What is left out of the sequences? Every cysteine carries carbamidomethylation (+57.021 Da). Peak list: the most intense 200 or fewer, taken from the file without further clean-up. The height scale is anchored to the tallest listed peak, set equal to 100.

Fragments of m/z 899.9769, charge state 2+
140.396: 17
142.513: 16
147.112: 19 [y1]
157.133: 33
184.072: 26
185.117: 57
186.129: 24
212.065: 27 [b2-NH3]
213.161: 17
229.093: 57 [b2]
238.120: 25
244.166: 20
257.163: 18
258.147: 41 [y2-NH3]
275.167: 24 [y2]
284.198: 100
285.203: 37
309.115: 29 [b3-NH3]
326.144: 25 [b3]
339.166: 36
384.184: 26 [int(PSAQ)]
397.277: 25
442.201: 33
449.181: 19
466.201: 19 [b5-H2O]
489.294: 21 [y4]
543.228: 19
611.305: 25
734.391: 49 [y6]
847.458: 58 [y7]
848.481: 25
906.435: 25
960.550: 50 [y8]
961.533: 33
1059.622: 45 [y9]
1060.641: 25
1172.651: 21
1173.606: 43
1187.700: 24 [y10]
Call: NNPSAQQVLLNMTIQK (very strong, 99%)
Precursor mass error: -0.8 ppm
Cleavages seen: 10 of 15
Precursor neutral mass: 1797.939 Da
Residues whose order the peaks leave open: S4-Q6, N11-M12, T13-I14

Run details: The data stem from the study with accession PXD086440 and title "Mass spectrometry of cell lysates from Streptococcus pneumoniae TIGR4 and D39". Species listed for the study: Streptococcus pneumoniae TIGR4 and Streptococcus pneumoniae D39. The protein sample was treated with trypsin for digestion. The mass spectrometer was Q Exactive HF.